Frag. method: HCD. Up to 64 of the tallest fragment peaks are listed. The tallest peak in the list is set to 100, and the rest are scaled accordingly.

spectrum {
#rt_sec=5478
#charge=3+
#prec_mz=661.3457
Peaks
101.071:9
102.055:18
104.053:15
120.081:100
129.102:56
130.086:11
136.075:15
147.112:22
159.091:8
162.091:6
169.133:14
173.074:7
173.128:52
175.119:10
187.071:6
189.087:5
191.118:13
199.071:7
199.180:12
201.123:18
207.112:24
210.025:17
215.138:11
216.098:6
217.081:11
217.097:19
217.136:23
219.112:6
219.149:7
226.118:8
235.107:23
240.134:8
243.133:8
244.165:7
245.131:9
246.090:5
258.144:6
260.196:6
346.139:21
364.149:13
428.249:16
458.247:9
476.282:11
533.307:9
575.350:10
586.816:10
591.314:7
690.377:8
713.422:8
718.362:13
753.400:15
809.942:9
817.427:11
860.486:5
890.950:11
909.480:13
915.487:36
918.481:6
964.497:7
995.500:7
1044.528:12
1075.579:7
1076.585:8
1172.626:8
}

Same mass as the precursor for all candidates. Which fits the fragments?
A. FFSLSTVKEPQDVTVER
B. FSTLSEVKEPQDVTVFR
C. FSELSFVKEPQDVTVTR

C, sequence FSELSFVKEPQDVTVTR. Matched b and y ions by option: 2 for A, 2 for B and 13 for C.

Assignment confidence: 0.99
Peak assignments: 120.081 (immonium F) | 915.487 (y8) | 207.112 (a2) | 235.107 (b2) | 346.139 (b3-H2O) | 217.097 (b2-H2O) | 102.055 (immonium E) | 753.400 (y13++) | 364.149 (b3) | 1044.528 (y9) | 476.282 (y4) | 175.119 (y1) | 586.816 (y10++) | 575.350 (y5) | 458.247 (y8++) | 101.071 (immonium Q) | 809.942 (y14++) | 1172.626 (y10) | 690.377 (y6)